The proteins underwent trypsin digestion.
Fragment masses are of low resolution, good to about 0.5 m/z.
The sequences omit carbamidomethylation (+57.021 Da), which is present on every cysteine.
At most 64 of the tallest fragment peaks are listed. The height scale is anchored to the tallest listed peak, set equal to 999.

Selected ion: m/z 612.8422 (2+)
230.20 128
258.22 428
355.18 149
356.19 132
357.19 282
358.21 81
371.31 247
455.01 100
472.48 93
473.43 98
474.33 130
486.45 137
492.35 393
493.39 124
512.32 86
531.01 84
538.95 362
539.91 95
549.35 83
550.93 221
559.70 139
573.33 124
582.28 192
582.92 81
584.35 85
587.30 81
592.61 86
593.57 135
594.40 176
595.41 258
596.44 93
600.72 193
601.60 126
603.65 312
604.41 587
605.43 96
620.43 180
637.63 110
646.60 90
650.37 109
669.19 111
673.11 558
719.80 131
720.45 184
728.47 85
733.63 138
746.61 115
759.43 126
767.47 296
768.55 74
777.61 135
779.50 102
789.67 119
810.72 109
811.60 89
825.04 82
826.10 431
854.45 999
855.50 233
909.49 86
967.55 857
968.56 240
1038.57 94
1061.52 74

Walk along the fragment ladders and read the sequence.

Precursor m/z 612.8422 at 2+ works out to 1223.670 Da neutral mass.

y ions in order from the C-terminus, measured from water plus a proton (19.018):
y 473.43: +454.41 = residues not identified by this step
y 620.43: +147.00 = F
y 767.47: +147.04 = F
y 854.45: +86.98 = S
y 967.55: +113.10 = L/I
y 1038.57: +71.02 = A
Final y -> MH+: 186.11 = W

b ladder, starting at 1.007 for a proton, read from the N-terminus:
b2 258.22: +257.21 = a gap (could be A + W, or C(+57.02) + P, or E + K/Q, or R + T, in either order)
b3 371.31: +113.09 = L/I

Partial sequence: WALSFF<454.41>. Any L could be I.

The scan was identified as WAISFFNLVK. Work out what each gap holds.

NLVK weighs 454.290, for the gap of 454.41.
Calculated mass 1223.670 Da; observed 1223.670 Da.

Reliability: 99%
Annotation: [(473.43, "y4"), (620.43, "y5"), (767.47, "y6"), (854.45, "y7"), (967.55, "y8"), (1038.57, "y9"), (258.22, "b2"), (371.31, "b3"), (587.30, "b5-H2O"), (1061.52, "b9-NH3"), (230.20, "a2"), (603.65, "parent-H2O²⁺"), (768.55, "y6 isotope"), (855.50, "y7 isotope"), (968.56, "y8 isotope")]